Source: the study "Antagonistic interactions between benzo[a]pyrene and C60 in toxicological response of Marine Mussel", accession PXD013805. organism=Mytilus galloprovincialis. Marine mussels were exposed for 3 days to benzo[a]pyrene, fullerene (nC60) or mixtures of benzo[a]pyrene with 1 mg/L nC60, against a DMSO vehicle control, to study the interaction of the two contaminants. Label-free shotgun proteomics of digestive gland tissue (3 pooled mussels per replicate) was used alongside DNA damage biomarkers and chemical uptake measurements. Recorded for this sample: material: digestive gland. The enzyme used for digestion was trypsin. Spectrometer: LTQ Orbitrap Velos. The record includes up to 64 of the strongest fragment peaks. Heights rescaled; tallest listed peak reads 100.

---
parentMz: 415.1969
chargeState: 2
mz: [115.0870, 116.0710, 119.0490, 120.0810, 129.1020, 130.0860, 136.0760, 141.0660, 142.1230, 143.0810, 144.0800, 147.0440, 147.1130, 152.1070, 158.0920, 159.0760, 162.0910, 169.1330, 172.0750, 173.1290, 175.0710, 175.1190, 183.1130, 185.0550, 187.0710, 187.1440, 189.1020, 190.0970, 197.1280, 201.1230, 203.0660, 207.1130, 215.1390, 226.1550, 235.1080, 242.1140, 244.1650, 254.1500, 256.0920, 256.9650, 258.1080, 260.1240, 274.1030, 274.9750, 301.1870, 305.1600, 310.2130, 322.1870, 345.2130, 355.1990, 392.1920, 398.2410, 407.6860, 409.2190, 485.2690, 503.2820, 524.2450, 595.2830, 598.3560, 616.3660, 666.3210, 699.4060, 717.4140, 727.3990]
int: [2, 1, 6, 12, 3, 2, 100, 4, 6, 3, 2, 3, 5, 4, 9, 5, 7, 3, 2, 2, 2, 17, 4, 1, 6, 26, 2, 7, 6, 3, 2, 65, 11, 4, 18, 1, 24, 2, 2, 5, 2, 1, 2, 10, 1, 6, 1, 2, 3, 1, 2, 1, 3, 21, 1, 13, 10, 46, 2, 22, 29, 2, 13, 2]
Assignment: YAADSFR 0.99
PTMs: none | Calculated monoisotopic mass: 828.3766 Da | Cleavages seen: 6 of 6 | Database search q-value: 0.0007 | Species: Mytilus galloprovincialis | Observed mass: 828.379 Da
Labelled peaks: [(175.1190, "y1"), (322.1870, "y2"), (409.2190, "y3"), (524.2450, "y4"), (595.2830, "y5"), (666.3210, "y6"), (235.1080, "b2"), (158.0920, "y1-NH3"), (305.1600, "y2-NH3"), (392.1920, "y3-NH3"), (207.1130, "a2"), (115.0870, "internal-AA-CO"), (143.0810, "internal-AA"), (159.0760, "internal-AD-CO"), (175.0710, "internal-DS-CO"), (185.0550, "internal-DS-H2O"), (187.0710, "internal-AD"), (203.0660, "internal-DS"), (256.0920, "internal-ADS-H2O"), (258.1080, "internal-AAD"), (274.1030, "internal-ADS"), (120.0810, "immonium F"), (136.0760, "immonium Y")]